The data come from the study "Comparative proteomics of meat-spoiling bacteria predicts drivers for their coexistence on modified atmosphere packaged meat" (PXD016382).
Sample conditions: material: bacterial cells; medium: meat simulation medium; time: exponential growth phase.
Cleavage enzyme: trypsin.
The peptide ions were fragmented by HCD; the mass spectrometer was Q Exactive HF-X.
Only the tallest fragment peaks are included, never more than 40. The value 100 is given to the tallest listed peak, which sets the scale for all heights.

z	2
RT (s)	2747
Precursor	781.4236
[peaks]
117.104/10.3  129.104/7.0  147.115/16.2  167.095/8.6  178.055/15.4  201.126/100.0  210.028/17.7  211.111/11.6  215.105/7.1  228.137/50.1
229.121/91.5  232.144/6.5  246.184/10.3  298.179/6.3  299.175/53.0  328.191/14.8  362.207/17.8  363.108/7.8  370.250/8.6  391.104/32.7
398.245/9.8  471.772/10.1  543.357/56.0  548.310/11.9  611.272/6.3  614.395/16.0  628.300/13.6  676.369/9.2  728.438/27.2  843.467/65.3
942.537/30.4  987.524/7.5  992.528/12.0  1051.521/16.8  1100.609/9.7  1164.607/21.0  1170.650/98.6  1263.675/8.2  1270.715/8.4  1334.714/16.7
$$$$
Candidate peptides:
* VQAVLDM(ox)IQSVSQK (confidence 0.99)
PTMs: oxidation on M7
Intensity explained: 31%
Bond coverage: 8 of 13
Order not shown by the fragments: V1-Q2, D6-I8, S10-V11, S12-Q13
Peaks accounted for: b(3) 299.175, b(2) 228.137, y(10) 1164.607, y(3) 362.207, y(9) 1051.521, y(12) 1334.714, y(1) 147.115, int. VLD 328.191, y(5) 548.310, b(2)-NH3 211.111, b(4) 398.245, y(10)-CH4SO 1100.609, y(6) 676.369, a(4) 370.250, y(12)-CH4SO 1270.715, y(11) 1263.675, y(9)-CH4SO 987.524, y(1)-H2O 129.104